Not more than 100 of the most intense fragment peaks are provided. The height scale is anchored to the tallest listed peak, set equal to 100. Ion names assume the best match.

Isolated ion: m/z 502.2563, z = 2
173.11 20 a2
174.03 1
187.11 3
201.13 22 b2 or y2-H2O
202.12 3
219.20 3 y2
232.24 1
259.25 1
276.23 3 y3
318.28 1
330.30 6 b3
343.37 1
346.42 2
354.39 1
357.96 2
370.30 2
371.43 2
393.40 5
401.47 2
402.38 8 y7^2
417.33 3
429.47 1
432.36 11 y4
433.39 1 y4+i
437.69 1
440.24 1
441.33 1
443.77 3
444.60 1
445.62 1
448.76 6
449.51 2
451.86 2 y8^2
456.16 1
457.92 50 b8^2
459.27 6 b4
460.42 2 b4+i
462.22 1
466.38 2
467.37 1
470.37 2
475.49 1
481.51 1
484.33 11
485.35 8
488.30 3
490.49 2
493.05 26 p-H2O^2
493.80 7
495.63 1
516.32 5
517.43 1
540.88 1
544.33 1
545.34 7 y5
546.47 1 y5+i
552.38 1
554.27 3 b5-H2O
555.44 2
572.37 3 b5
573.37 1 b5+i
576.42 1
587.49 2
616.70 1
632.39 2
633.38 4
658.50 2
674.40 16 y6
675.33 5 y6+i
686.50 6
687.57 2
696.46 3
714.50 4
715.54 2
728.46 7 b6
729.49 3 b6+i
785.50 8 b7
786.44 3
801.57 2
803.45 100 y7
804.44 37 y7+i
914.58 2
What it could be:
  TVEEIRGEA	firm, 99%
PTMs: none
Molecular formula: C41H70N12O17
Intensity explained: 72%
Backbone bonds with an ion: 8 of 8
Precursor neutral mass: 1002.498 Da

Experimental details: Species in the dataset: Bathymodiolus thermophilus and Bathymodiolus azoricus. Experimental condition: material: gill tissue. Proteins were subjected to digestion with trypsin. MS2 resolution: low (0.5 m/z tolerance).